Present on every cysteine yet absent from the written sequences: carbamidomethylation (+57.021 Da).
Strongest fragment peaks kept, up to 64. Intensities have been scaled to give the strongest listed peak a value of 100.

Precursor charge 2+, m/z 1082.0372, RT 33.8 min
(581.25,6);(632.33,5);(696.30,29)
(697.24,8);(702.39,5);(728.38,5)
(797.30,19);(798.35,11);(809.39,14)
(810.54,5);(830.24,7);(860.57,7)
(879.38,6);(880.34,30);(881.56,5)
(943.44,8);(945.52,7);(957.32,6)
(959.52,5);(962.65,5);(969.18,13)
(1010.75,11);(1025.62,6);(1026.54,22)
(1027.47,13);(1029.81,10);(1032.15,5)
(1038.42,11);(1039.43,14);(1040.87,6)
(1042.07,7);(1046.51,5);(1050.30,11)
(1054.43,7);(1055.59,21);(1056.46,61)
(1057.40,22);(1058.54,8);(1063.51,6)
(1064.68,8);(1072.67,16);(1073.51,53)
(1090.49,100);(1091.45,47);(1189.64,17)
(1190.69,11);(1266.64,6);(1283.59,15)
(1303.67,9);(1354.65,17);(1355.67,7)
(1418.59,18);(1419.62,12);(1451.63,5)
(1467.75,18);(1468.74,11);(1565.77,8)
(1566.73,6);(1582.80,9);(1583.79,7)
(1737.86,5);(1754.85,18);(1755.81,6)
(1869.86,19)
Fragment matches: y6 696.30; y7 +L 809.39; y8 +A 880.34; y10 +PL 1090.49; y11 +V 1189.64; y12 +N 1303.67; y13 +D 1418.59; y17^2+ 969.18; y18^2+ +L 1025.62; b11 1283.59; b12 +A 1354.65; b13 +L 1467.75; b14 +D 1582.80; b16 +TA 1754.85; b17 +N[+0.9840] 1869.86; b6-17 728.38; b8-17 957.32; b9-18 1055.59; b9-17 1056.46; b11-17 1266.64; b16-17 1737.86; y6 M+1 697.24; y7 M+1 810.54; b9-17 M+1 1057.40; y10 M+1 1091.45; y11 M+1 1190.69; b12 M+1 1355.67; y13 M+1 1419.62; b13 M+1 1468.74; b14 M+1 1583.79; b16 M+1 1755.81
Ranking:
1. LLQENFDNVPLALDTAN[+0.9840]M[+15.9949]K, very likely
Modified residues: deamidation on N17 and oxidation on M18
Error: +1.5 ppm
Matched intensity: 64%
Cleavages seen: 12 of 18
Source protein: Carbon monoxide dehydrogenase (acsE, A0A0U3EME7)
Precursor neutral mass: 2162.060 Da
Order taken from the database: Q3-F6, P10-L11, T15-A16, M18-K19

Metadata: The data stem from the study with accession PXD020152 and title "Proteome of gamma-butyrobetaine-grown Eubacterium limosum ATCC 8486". The sample under study is from Eubacterium limosum. Recorded for this sample: strain: ATCC 8486; genome: CP019962.1; material: cells; treatment: gamma-butyrobetaine as growth substrate; dose: 50 mM; medium: defined anaerobic low salt medium. Proteins were cut into peptides with trypsin. Data acquired on Orbitrap Fusion. The fragment scans are low resolution (about ±0.5 m/z).